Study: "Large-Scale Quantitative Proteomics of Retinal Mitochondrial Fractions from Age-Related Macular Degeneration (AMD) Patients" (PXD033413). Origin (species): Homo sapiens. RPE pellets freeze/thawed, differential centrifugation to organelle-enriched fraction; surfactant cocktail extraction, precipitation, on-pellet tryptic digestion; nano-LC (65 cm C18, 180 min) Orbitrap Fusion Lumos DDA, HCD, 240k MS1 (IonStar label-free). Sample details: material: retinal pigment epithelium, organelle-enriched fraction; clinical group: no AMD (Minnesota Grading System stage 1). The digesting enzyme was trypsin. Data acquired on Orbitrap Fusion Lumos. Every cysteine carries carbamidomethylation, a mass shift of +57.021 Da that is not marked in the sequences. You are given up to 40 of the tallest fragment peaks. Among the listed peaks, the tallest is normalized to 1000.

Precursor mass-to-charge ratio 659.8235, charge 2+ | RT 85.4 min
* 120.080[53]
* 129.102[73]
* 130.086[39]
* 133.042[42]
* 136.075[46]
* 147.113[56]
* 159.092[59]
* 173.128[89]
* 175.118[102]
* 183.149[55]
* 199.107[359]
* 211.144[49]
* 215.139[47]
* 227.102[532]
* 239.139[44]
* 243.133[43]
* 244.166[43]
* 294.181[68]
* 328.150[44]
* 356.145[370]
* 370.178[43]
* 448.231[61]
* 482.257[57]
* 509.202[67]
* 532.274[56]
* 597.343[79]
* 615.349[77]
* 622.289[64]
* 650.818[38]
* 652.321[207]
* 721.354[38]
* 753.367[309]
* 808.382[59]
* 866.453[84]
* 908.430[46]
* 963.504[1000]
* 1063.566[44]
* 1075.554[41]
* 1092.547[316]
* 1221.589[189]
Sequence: PEEPLTGFSWR
Confidence in the match: near certain, 99%
Alternative assignments: n/a
Chemical formula: C61H87N15O18
Precursor mass error: -2.2 ppm
Intensity explained: 77%
Backbone bonds with an ion: 8 of 10
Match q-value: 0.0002
Source protein: Atlastin-3 (ATL3, Q6DD88)
Location: 99-109
Peptide ends: one end was not made by the enzyme
Stretches of unproven order: G7-F8, S9-W10
Assigned peaks: 175.12 y1 | 448.23 y3 | 652.32 y5 | 753.37 y6 | 866.45 y7 | 963.50 y8 | 482.26 y8^2+ | 1092.55 y9 | 1221.59 y10 | 227.10 b2 | 356.15 b3 | 199.11 a2 | 328.15 a3 | 650.82 p-H2O^2+ | 183.15 int(PL-CO) | 211.14 int(PL) | 215.14 int(LT) | 120.08 imm(F) | 159.09 imm(W)